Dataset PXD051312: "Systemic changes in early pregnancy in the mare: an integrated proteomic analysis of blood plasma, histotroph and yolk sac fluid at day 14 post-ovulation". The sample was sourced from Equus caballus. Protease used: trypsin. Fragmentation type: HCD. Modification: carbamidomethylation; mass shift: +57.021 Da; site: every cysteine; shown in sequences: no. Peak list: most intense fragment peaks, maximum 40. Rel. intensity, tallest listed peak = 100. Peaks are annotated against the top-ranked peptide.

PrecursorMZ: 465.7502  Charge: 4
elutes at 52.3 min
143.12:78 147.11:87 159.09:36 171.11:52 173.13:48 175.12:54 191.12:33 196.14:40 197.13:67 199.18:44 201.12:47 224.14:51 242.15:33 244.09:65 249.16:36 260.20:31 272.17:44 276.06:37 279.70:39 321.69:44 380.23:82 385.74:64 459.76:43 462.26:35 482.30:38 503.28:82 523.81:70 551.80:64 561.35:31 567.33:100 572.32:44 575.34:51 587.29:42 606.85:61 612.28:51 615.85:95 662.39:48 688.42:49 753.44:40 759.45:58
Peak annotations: 147.11 y1; 279.70 y4(2+); 385.74 y6(2+); 523.81 y8(2+); 567.33 y9(2+); 615.85 y10(2+); 242.15 b2; 753.44 y6-17; 606.85 y10-18(2+); 224.14 b2-18; 612.28 b5-18
Candidate: QLICDPSYIPDRVRK, probability 99%
Formula: C81H134N24O24S | Calculated monoisotopic mass: 1858.9724 Da | From protein: Rab GDP dissociation inhibitor (GDI1, A0A3Q2HND7) | Position in protein: 406-420 | Protein's organism: Equus caballus